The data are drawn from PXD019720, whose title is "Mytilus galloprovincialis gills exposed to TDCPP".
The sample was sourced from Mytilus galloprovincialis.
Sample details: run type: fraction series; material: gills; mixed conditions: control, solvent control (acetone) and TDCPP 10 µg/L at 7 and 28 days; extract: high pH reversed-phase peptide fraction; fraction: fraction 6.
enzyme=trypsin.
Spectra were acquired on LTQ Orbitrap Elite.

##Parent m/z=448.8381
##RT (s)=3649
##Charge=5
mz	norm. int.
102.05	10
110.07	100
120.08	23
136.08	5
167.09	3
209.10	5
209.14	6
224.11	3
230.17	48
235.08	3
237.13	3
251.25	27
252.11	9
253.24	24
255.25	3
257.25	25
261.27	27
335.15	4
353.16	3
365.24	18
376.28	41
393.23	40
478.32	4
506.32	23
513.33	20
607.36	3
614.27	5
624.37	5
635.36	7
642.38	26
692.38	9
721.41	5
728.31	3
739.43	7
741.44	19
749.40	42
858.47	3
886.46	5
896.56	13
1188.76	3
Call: [+229.1629]-YLEGGHASGFNHVEHK[+229.1629]
Certainty: near certain
Chemical formula: C95[13C]8H152N26[15N]2O28; Cleavages seen: 10 of 15; Protein match: Advillin (MGAL_10B091153, A0A8B6C2D1); Protein positions: 121-136; Neutral mass: 2239.154 Da
Ion assignments:
110.07	imm(H)
230.17	whole tag
749.40	b5
376.28	y1
393.23	b1
642.38	y3
506.32	b2
120.08	imm(F)
513.33	y2
741.44	y4
365.24	a1
102.05	imm(E)
692.38	b4
252.11	int NH
635.36	b3
209.14	int HV-28
886.46	b6
624.37	y3-18
721.41	a5
136.08	imm(Y)
209.10	int HA
478.32	a2
237.13	int HV
353.16	int GHAS
224.11	int NH-28
607.36	a3
858.47	a6